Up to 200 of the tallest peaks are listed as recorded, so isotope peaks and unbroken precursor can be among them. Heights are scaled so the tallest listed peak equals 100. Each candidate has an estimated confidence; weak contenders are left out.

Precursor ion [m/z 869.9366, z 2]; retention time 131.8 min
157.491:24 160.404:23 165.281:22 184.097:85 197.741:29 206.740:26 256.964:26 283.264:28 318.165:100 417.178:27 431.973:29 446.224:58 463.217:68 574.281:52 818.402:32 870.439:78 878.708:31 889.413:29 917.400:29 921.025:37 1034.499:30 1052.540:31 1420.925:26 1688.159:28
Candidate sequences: {"SLDFLNQSFIQQK(+100.02)A": 0.40}
Precursor neutral mass: 1737.859 Da
Fragment annotation:
318.165: y2
446.224: y3
463.217: b4
574.281: y4
818.402: b7
1034.499: b9-18

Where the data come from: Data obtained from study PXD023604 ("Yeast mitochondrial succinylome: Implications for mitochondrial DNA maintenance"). Derived from Saccharomyces cerevisiae. Digestion: trypsin. For these measurements the instrument was LTQ Orbitrap Elite and fragmentation was done by HCD.